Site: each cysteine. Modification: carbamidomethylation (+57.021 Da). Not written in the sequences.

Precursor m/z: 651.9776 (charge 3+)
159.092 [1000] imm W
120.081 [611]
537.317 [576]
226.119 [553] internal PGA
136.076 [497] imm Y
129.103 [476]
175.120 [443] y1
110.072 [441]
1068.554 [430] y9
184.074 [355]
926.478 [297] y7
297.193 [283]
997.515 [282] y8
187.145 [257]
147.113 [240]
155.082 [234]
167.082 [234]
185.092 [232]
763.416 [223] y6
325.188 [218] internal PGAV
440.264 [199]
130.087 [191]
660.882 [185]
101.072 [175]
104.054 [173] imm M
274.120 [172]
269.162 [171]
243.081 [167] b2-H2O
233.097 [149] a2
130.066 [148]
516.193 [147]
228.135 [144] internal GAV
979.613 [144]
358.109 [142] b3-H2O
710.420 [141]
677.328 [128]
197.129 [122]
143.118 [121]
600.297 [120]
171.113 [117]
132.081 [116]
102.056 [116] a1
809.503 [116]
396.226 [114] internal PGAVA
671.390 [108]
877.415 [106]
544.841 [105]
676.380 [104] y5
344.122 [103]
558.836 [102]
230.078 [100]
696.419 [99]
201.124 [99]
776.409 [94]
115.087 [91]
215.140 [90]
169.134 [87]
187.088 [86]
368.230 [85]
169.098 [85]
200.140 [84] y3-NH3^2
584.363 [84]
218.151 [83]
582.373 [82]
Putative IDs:
* EMDWPGAVAAYSEMIKR | 90%
Mods: none
Calculated mass: 1952.9125 Da
Error: -0.8 ppm
Intensity explained: 39%
Cleavages seen: 6 of 16
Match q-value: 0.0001
From protein: Heat shock protein STI1 (NCU00714, Q7SET2)
Protein's organism: Neurospora crassa

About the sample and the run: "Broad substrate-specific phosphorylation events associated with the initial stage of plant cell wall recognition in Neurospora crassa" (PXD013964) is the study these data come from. Organism(s): Neurospora crassa. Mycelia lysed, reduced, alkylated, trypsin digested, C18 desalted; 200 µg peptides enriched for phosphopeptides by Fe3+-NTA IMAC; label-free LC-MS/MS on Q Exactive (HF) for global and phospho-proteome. Sample details: strain: FGSC 2489; genotype: wild type; medium: Vogel's salts, pre-grown on 2% sucrose; treatment: D-xylose; dose: 2 mM; time: 2 minute. Enzymatic digestion was performed using trypsin.